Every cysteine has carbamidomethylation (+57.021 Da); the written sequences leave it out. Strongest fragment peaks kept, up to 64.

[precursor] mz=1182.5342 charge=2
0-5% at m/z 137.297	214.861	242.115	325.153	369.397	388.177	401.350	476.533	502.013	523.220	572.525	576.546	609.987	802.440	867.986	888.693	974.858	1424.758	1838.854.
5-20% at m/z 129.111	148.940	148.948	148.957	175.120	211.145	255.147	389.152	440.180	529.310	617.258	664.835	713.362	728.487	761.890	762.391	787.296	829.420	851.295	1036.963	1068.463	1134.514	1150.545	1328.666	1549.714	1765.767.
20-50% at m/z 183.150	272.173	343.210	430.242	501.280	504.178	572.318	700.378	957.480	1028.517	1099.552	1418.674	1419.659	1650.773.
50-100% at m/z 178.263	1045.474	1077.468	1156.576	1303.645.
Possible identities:
* PLPSGM(+15.99)DTMDFGAAQEQAASAPR - 0.99
Theoretical neutral mass: 2363.0522 Da
Precursor mass error: +0.7 ppm
Intensity explained: 70%
Precursor neutral mass: 2363.054 Da
Termini: one end was not made by the enzyme
Explained peaks: [(175.120, "y1"), (183.150, "a2"), (211.145, "b2"), (242.115, "internal PSG"), (255.147, "y2-NH3"), (272.173, "y2"), (343.210, "y3"), (389.152, "internal PSGM(+15.99)"), (430.242, "y4"), (501.280, "y5"), (504.178, "internal PSGM(+15.99)D"), (572.318, "y6"), (700.378, "y7"), (829.420, "y8"), (957.480, "y9"), (1028.517, "y10"), (1045.474, "y21-CH4SO^2+"), (1068.463, "y21-H2O^2+"), (1077.468, "y21^2+"), (1099.552, "y11"), (1150.545, "p-CH4SO^2+"), (1156.576, "y12"), (1303.645, "y13"), (1418.674, "y14"), (1549.714, "y15"), (1650.773, "y16")]

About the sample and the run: Sampled organism(s): Rhizobium etli CFN 42. Conditions of this sample: strain: CFN42; material: bacteroids from root nodules; setting: symbiosis with Phaseolus vulgaris; time: 18 days post-inoculation. The sample was digested using trypsin. The mass spectrometer used was LTQ, with HCD as the fragmentation method.